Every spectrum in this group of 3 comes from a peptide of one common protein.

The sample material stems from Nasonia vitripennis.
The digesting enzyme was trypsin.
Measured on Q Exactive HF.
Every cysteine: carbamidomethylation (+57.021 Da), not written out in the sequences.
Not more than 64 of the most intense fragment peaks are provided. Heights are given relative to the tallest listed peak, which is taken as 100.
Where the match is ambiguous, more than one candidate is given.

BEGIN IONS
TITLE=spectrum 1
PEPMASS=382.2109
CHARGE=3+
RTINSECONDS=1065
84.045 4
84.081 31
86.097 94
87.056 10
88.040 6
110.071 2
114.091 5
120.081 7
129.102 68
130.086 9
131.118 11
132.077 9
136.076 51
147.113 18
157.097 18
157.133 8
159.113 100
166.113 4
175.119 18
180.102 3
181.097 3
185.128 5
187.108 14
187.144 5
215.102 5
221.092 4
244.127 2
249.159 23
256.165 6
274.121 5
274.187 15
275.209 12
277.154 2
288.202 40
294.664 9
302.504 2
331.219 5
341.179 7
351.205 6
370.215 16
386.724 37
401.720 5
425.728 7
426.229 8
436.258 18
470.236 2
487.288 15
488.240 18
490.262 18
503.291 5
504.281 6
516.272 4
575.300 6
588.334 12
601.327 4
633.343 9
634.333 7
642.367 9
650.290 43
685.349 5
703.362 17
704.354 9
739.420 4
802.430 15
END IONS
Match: SVGVVDTPDKK
Confidence in the match: confident
Annotation: y(1) at 147.113 | y(2) at 275.209 | y(4) at 487.288 | y(5) at 588.334 | y(6) at 703.362 | y(7) at 802.430 | y(7)++ at 401.720 | b(2) at 187.108 | b(3) at 244.127 | y(1)-H2O at 129.102 | y(1)-NH3 at 130.086 | y(6)-H2O at 685.349 | a(2) at 159.113 | int(VGV) at 256.165 | int(PDK) at 341.179 | immonium K-NH3 at 84.081 | immonium D at 88.040

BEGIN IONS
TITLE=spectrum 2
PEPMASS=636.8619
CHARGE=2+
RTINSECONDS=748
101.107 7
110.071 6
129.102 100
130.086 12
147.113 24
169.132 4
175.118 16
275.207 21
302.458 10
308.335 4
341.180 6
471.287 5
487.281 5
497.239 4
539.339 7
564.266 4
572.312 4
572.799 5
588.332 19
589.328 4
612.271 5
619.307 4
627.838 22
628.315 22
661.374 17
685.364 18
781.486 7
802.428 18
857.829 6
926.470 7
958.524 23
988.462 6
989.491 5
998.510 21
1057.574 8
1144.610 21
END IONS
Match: KSVGVVDTPDKK
Confidence in the match: confident
Annotation: y(1) at 147.113 | y(2) at 275.207 | y(4) at 487.281 | y(5) at 588.332 | y(7) at 802.428 | y(9) at 958.524 | y(10) at 1057.574 | y(11) at 1144.610 | b(5) at 471.287 | b(10) at 998.510 | y(1)-H2O at 129.102 | y(1)-NH3 at 130.086 | y(6)-H2O at 685.364 | a(1) at 101.107 | int(PDK) at 341.180

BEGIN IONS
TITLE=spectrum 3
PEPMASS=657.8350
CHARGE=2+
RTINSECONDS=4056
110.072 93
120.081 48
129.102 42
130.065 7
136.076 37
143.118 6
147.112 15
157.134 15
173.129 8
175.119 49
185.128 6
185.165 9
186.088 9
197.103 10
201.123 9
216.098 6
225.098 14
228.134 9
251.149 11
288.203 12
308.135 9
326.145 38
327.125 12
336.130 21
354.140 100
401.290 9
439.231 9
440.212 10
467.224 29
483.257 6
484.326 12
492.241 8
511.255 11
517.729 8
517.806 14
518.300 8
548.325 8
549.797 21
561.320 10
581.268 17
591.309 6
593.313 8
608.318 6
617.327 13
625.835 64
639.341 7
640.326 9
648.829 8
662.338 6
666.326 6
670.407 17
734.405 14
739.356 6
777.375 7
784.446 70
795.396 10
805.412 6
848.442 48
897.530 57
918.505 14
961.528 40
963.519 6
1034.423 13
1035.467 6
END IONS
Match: [+42.0106]-SSHLNWM[+15.9949]IIR
Confidence in the match: confident
Annotation: y(1) at 175.119 | y(2) at 288.203 | y(3) at 401.290 | y(4) at 548.325 | y(5) at 734.405 | y(6) at 848.442 | y(7) at 961.528 | y(8)++ at 549.797 | y(9)++ at 593.313 | b(3) at 354.140 | b(4) at 467.224 | b(5) at 581.268 | y(4)-CH4SO at 484.326 | y(5)-CH4SO at 670.407 | y(6)-CH4SO at 784.446 | y(7)-CH4SO at 897.530 | b(3)-H2O at 336.130 | a(3) at 326.145 | a(4) at 439.231 | precursor-CH4SO++ at 625.835 | precursor-H2O++ at 648.829 | int(SH-CO) at 197.103 | int(SH) at 225.098 | int(LN) at 228.134 | int(HL) at 251.149 | immonium H at 110.072

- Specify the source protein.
  Large ribosomal subunit protein eL28 (A0A7M7T695).

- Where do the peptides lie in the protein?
  SSHLNWMIIR (2-11), KSVGVVDTPDKK (49-60), SVGVVDTPDKK (50-60).

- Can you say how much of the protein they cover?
  16% of the protein: 22 of 138 residues.